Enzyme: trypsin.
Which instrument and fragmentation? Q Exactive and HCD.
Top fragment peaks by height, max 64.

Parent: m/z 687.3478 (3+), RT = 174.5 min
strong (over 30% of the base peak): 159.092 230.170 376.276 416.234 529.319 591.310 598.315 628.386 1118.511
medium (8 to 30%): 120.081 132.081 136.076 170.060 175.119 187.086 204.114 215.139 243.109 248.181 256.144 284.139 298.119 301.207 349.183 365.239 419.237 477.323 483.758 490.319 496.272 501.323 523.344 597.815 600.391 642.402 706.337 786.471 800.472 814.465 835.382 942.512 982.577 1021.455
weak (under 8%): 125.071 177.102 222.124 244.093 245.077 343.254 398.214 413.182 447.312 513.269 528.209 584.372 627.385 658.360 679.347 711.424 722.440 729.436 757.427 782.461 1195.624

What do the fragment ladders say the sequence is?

Precursor record: m/z 687.3478 | charge 3+ | neutral mass 2059.022 Da.

y ions: C-terminus first, starting mass water plus a proton (19.018):
y1 175.119: +156.101 = R
y3 349.183: +174.064 = tentatively S + S
y5 591.310: +242.127 = perhaps E + L/I (order unknown)
y6 706.337: +115.027 = D
y7 835.382: +129.045 = E
y8 1021.455: +186.073 = W
y9 1118.511: +97.056 = P
Going from the last y ion to the whole peptide (MH+): 941.52 = an unassigned stretch

Stepping through the b ions from the N-terminus, beginning from a proton (1.007):
b1 301.207: +300.200 = A with the terminal +229.16
b2 416.234: +115.027 = D
b3 529.319: +113.085 = L/I
b4 628.386: +99.067 = V
b5 814.465: +186.079 = W

b 814.465 plus y 1118.511 differs from the neutral mass plus two protons by 128.06 = Q

Reading, N- to C-terminus: [+229.1629]-ADLVWQPWED(242.127 Da)(174.064 Da)R (unresolved stretches are given as masses). L is written for L/I.

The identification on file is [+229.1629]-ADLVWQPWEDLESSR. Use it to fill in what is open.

242.127 Da is LE, whose residues add up to 242.127.
174.064 Da is SS, whose residues add up to 174.064.
Total: 2059.021 Da calculated, 2059.022 Da from the precursor.

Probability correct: 99%
Fragment assignments:
| m/z | ion |
|---|---|
| 159.092 | imm(W) |
| 175.119 | y1 |
| 230.170 | intact tag |
| 245.077 | int. ED |
| 256.144 | int. PW-28 |
| 284.139 | int. PW |
| 301.207 | b1 |
| 349.183 | y3 |
| 413.182 | int. PWE |
| 416.234 | b2 |
| 501.323 | a3 |
| 528.209 | int. PWED |
| 529.319 | b3 |
| 591.310 | y5 |
| 600.391 | a4 |
| 628.386 | b4 |
| 706.337 | y6 |
| 786.471 | a5 |
| 814.465 | b5 |
| 835.382 | y7 |
| 1021.455 | y8 |
| 1118.511 | y9 |